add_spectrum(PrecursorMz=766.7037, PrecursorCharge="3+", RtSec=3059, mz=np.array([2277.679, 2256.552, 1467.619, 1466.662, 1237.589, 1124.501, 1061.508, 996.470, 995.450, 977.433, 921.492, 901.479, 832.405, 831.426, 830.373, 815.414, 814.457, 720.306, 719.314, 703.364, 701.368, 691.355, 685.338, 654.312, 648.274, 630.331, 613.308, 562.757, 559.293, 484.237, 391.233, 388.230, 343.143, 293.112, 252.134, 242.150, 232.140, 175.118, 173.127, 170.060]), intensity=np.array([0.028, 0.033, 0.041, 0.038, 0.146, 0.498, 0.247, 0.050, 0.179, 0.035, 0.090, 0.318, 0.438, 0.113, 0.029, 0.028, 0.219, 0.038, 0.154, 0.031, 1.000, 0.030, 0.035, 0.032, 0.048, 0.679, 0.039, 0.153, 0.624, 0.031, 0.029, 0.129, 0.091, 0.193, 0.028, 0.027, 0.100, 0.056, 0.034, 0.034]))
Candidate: FFSHEAIYEIC(+57.02)SIAAGNGVGR (high)
Modified residues: carbamidomethylation on C11
Molecular formula: C102H152N28O31S
Precursor mass error: -0.3 ppm
Intensity explained: 85%
Backbone bonds with an ion: 14 of 20
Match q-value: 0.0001
Neutral mass: 2297.089 Da
Stretches of unproven order: F1-E5, G16-N17, G18-V19
Fragment matches: 175.118 [y1] | 232.140 [y2] | 293.112 [int YE] | 388.230 [y4] | 559.293 [y6] | 562.757 [b9^2] | 613.308 [y7-NH3] | 630.331 [y7] | 648.274 [b5] | 701.368 [y8] | 719.314 [b6] | 814.457 [y9] | 832.405 [b7] | 901.479 [y10] | 995.450 [b8] | 1061.508 [y11] | 1124.501 [b9] | 1237.589 [b10]

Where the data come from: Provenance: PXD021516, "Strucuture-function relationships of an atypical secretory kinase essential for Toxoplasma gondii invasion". Material from Toxoplasma gondii GT1 was analysed. Toxoplasma gondii tachyzoites with the rhoptry kinase RON13 knocked down were compared with parental parasites. RON4 was immunoprecipitated and analysed by mass spectrometry to study the RON complex. The study aims to show how RON13 affects phosphorylation and invasion. The peptides result from digestion with trypsin. Which instrument? Q Exactive Plus.